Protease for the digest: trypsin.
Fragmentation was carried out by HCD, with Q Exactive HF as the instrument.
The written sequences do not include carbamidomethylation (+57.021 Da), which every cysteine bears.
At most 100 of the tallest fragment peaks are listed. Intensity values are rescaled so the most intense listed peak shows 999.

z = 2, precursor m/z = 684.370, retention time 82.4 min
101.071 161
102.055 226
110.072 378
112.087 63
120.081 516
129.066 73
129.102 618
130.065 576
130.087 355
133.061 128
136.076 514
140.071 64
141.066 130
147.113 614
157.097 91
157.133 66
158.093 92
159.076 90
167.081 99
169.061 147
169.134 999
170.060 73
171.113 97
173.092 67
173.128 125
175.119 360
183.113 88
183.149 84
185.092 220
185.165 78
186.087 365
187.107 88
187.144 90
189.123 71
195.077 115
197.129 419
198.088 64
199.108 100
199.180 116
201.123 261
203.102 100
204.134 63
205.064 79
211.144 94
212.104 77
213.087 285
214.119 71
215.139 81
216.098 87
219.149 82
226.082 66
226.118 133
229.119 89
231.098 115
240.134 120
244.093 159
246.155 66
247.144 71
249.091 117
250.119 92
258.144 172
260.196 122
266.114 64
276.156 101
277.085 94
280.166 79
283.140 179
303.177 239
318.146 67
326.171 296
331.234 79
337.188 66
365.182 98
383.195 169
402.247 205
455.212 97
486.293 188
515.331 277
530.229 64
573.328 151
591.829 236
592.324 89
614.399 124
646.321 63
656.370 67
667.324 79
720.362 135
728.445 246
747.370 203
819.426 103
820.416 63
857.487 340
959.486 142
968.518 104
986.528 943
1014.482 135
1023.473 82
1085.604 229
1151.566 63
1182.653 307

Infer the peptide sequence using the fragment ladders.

Precursor neutral mass is 1366.725 Da (m/z 684.370, charge state 2+).

The y ions, taken from the C-terminus, build up from water plus a proton (19.018):
y1 175.119: +156.101 = R
y2 246.155: +71.036 = A
y3 303.177: +57.022 = G
y4 402.247: +99.070 = V
y5 515.331: +113.084 = L/I
y6 614.399: +99.068 = V
y7 728.445: +114.046 = N
y8 857.487: +129.042 = E
y9 986.528: +129.041 = E
y10 1085.604: +99.076 = V
y11 1182.653: +97.049 = P
Gap between the last y ion and the whole peptide (MH+): 185.08 = a mass that would fit A + N, or G + Q

The b-ion series, read from the N-terminus, with a start of 1.007 (one proton):
b2 186.087: +185.080 = a mass that would fit A + N, or G + Q
b3 283.140: +97.053 = P

That gives [185.080 Da]PVEENVLVGAR; these steps do not settle the rest. L = Leu or Ile.

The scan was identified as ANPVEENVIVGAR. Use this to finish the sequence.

185.080: AN, 185.080 by calculation
Peptide mass: 1366.720 Da (calculated).

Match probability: 0.99
Identified fragments:
  102.055 E immonium
  112.087 R-NH3 immonium
  158.093 a2
  169.061 b2-NH3
  175.119 y1
  186.087 b2
  246.155 y2
  266.114 b3-NH3
  283.140 b3
  303.177 y3
  326.171 int. PVE
  365.182 b4-NH3
  402.247 y4
  455.212 int. PVEE
  515.331 y5
  591.829 y11(2+)
  614.399 y6
  728.445 y7
  857.487 y8
  968.518 y9-H2O
  986.528 y9
  1085.604 y10
  1182.653 y11